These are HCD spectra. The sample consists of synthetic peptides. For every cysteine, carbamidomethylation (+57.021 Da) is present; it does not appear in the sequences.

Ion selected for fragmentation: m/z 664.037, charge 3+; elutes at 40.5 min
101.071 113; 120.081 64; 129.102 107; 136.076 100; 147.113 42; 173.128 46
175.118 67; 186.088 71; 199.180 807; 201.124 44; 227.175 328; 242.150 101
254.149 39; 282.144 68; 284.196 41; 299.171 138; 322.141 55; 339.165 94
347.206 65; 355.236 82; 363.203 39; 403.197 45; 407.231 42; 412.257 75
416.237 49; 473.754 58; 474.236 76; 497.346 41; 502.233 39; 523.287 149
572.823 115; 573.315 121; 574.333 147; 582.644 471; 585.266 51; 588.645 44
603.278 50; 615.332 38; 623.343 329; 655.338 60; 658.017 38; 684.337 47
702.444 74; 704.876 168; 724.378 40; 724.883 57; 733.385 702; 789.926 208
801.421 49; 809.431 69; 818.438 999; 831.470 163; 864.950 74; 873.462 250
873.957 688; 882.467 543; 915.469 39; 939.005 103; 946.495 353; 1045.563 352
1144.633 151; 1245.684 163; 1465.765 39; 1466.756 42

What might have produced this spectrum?
LLQGLGYTVVDEKNLTAR - 99%

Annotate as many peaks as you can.
imm Q = 101.07 | imm Y = 136.08 | internal TV-CO = 173.13 | y1 = 175.12 | internal QG = 186.09 | a2 = 199.18 | internal TV = 201.12 | b2 = 227.18 | internal LQ = 242.15 | internal LQG = 299.17 | internal GYT = 322.14 | y3 = 347.21 | b3 = 355.24 | y7-H2O 2+ = 407.23 | b4 = 412.26 | y7 2+ = 416.24 | y8 2+ = 473.75 | y9 2+ = 523.29 | y10 2+ = 572.82 | y5 = 574.33 | y16 3+ = 588.65 | y11 2+ = 623.34 | y12 2+ = 704.88 | y13-H2O 2+ = 724.38 | y13-NH3 2+ = 724.88 | y13 2+ = 733.39 | y14 2+ = 789.93 | y15-H2O 2+ = 809.43 | y15 2+ = 818.44 | y7 = 831.47 | y16-H2O 2+ = 873.46 | y16-NH3 2+ = 873.96 | y16 2+ = 882.47 | y17 2+ = 939.01 | y8 = 946.50 | y9 = 1045.56 | y10 = 1144.63 | y11 = 1245.68 | y13 = 1465.77 | y13 iso1 = 1466.76